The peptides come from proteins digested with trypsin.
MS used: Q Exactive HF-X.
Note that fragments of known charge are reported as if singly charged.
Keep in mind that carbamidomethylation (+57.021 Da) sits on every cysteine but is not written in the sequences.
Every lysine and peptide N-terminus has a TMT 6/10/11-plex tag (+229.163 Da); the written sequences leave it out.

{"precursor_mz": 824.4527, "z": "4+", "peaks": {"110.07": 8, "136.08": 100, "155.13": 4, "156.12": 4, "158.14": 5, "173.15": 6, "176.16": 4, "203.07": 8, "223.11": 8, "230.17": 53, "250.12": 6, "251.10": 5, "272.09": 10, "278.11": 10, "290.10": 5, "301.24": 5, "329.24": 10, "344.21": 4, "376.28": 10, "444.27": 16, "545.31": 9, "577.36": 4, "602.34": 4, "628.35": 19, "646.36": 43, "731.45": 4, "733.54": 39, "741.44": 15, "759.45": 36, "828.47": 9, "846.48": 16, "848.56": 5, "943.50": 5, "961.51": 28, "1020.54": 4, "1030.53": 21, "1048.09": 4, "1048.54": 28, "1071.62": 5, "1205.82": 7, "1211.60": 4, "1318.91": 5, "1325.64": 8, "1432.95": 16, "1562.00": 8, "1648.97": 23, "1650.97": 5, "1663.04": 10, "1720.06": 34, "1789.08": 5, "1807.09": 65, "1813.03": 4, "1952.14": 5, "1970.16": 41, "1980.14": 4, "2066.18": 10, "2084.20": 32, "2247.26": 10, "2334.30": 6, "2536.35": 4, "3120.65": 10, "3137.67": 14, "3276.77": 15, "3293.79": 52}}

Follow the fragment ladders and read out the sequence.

The precursor appears at m/z 824.4527 with charge 4+; its neutral mass is 3293.782 Da.

Reading from the C-terminal end, the y series starts at water plus a proton (19.018):
y1 376.28: +357.26 = K(+229.16)
y2 733.54: +357.26 = K(+229.16)
y3 848.56: +115.02 = D
y4 1205.82: +357.26 = K(+229.16)
y5 1318.91: +113.09 = L/I
y6 1432.95: +114.04 = N
y7 1562.00: +129.05 = E
y8 1663.04: +101.04 = T
y9 1720.06: +57.02 = G
y10 1807.09: +87.03 = S
y11 1970.16: +163.07 = Y
y12 2084.20: +114.04 = N
y13 2247.26: +163.06 = Y
y14 2334.30: +87.04 = S
y16 2536.35: +202.05 = possibly D + S (order not shown)
Last y ion to whole peptide (MH+): 758.44 = a gap that this step does not resolve

The b series goes from the N-terminus, and its starting value is a proton (1.007):
b1 329.24: +328.23 = V with the terminal +229.16
b2 444.27: +115.03 = D
b3 545.31: +101.04 = T
b4 646.36: +101.05 = T
b5 759.45: +113.09 = L/I
b6 846.48: +87.03 = S
b7 961.51: +115.03 = D
b8 1048.54: +87.03 = S
b9 1211.60: +163.06 = Y
b10 1325.64: +114.04 = N

Peptide matched to the spectrum: VDTTLSDSYNYSGTENLKDKK, computed mass 3293.780 Da. The steps do not tell L from I, so the letters chosen there are not shown by the ladders.

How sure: firm, 99%
Fragment ions: imm(Y) 136.08, y10 1807.09, whole tag 230.17, b4 646.36, y11 1970.16, y2 733.54, b5 759.45, y9 1720.06, y12 2084.20, b7 961.51, b8 1048.54, b8-H2O 1030.53, b4-H2O 628.35, b2 444.27, y6 1432.95, b6 846.48, b5-H2O 741.44, y1 376.28, internal SDS-H2O 272.09, y8 1663.04, b1 329.24, y12-H2O 2066.18, internal YN 278.11, y13 2247.26, b6-H2O 828.47, b3 545.31, y7 1562.00, b10 1325.64, internal SY-CO 223.11, internal SD 203.07, y4 1205.82, internal YN-CO 250.12, y14 2334.30, a1 301.24, y5 1318.91, internal SDS 290.10, y10-H2O 1789.08, b7-H2O 943.50, y11-H2O 1952.14, y3 848.56, internal SY 251.10, b9 1211.60, a8 1020.54, y16 2536.35, a5 731.45